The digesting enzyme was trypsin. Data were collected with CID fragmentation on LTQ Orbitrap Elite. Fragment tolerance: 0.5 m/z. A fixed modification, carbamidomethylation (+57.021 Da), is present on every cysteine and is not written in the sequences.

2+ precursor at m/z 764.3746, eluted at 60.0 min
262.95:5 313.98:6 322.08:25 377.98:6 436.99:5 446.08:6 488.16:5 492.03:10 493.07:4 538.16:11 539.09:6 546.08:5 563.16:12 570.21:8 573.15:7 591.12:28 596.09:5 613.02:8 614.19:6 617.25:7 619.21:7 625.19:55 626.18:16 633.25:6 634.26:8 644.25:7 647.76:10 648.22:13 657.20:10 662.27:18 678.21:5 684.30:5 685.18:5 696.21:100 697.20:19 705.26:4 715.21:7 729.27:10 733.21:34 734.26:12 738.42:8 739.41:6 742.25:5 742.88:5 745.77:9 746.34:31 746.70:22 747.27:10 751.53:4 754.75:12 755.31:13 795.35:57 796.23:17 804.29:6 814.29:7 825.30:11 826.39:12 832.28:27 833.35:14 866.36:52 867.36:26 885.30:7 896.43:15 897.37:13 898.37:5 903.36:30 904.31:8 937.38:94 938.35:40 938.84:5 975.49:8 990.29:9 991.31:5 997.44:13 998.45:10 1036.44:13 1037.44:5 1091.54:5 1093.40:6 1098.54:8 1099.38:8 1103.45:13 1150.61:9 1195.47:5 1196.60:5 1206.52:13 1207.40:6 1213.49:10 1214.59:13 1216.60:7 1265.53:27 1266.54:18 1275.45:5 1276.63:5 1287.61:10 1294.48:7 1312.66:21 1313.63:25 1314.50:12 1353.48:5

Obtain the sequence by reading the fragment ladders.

The neutral mass calculated from the precursor m/z 764.3746 and charge 2+ is 1526.735 Da.

Series: y; read from: C-terminus; start: water plus a proton (19.018):
y2 322.08: +303.06 = a gap (could be F + R, or M(+15.99) + R, in either order)
y3 436.99: +114.91 = D
y4 538.16: +101.17 = T
y5 625.19: +87.03 = S
y6 696.21: +71.02 = A
y7 795.35: +99.14 = V
y8 866.36: +71.01 = A
y9 937.38: +71.02 = A
y10 1036.44: +99.06 = V
y11 1093.40: +56.96 = G
y12 1150.61: +57.21 = G
y13 1265.53: +114.92 = D
MH+ exceeds the last y ion by 262.21, corresponding to a gap (could be D + F, or D + M(+15.99), or M + M, or V + Y, in either order)

Starting from a proton (1.007), the b series reads from the N-terminus:
b2 262.95: +261.94 = a gap (could be D + F, or D + M(+15.99), or M + M, or V + Y, in either order)
b3 377.98: +115.03 = D
b? 492.03: +114.05 = a gap consistent with N, or G + G
b? 591.12: +99.09 = V
b? 662.27: +71.15 = A
b? 733.21: +70.94 = A
b? 832.28: +99.07 = V
b? 903.36: +71.08 = A
b? 990.29: +86.93 = S
b? 1091.54: +101.25 = T
b? 1206.52: +114.98 = D
b? 1353.48: +146.96 = F
Remaining mass between the last b ion and MH+ - H2O: 156.25 = R

Result: [261.94 Da]DGGVAAVASTDFR, incomplete where a mass is shown.

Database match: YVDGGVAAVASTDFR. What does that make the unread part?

Gap 261.94 -> YV (262.132)
Peptide mass: 1526.737 Da (calculated).

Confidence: almost certain
Assigned peaks:
- 322.08: y2+ +FR
- 436.99: y3+ +D
- 538.16: y4+ +T
- 625.19: y5+ +S
- 696.21: y6+ +A
- 795.35: y7+ +V
- 866.36: y8+ +A
- 937.38: y9+ +A
- 1036.44: y10+ +V
- 1093.40: y11+ +G
- 1150.61: y12+ +G
- 1265.53: y13+ +D
- 633.25: y13++
- 262.95: b2+ +YV
- 377.98: b3+ +D
- 492.03: b5+ +GG
- 591.12: b6+ +V
- 662.27: b7+ +A
- 733.21: b8+ +A
- 832.28: b9+ +V
- 903.36: b10+ +A
- 990.29: b11+ +S
- 1091.54: b12+ +T
- 1206.52: b13+ +D
- 1353.48: b14+ +F
- 678.21: y6-H2O+
- 573.15: b6-H2O+
- 644.25: b7-H2O+
- 715.21: b8-H2O+
- 814.29: b9-H2O+
- 885.30: b10-H2O+
- 563.16: a6+
- 634.26: a7+
- 705.26: a8+
- 804.29: a9+
- 755.31: parent-H2O++
- 493.07: b5+ M+1
- 626.18: y5+ M+1
- 697.20: y6+ M+1
- 734.26: b8+ M+1
- 796.23: y7+ M+1
- 833.35: b9+ M+1
- 867.36: y8+ M+1
- 904.31: b10+ M+1
- 938.35: y9+ M+1
- 991.31: b11+ M+1
- 1037.44: y10+ M+1
- 1207.40: b13+ M+1
- 1266.54: y13+ M+1